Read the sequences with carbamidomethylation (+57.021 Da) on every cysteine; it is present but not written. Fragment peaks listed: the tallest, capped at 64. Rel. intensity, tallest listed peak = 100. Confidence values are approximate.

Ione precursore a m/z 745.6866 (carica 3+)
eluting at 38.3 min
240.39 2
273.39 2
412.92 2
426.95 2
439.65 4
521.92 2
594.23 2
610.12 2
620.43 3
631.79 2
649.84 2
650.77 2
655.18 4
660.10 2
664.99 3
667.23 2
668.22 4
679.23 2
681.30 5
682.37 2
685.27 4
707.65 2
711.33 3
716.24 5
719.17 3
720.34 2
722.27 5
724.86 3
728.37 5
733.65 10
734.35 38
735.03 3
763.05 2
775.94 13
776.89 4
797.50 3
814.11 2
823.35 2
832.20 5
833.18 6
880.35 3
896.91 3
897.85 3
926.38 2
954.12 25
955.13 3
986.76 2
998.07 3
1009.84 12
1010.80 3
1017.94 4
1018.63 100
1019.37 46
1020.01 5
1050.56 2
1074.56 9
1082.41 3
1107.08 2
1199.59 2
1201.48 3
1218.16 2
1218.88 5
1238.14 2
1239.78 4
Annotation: y13(2+) at 775.94, y15(2+) at 896.91, y16(2+) at 954.12, y17(2+) at 1018.63, y18(2+) at 1082.41, b6 at 685.27, b6-NH3 at 668.22, y17-H2O(2+) or y17-NH3(2+) at 1009.84
Candidate: AQENEIIQAMEDNDDMKLK
Confidence: 0.99
Elemental formula: C91H151N25O36S2
Backbone bonds with an ion: 5 of 18
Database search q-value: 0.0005
Source protein: Homoserine dehydrogenase (C8U37_10196, A0A2T5IR10)
Residues: 403-421
Organism: Trichococcus patagoniensis
Residues whose order the peaks leave open: E5-I6, I7-K19

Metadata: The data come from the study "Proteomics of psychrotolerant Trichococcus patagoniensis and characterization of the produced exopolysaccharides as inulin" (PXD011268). Source organism: Trichococcus patagoniensis. Protease used: trypsin. Recorded with CID fragmentation (instrument: LTQ Orbitrap). MS2 resolution: low (0.5 m/z tolerance).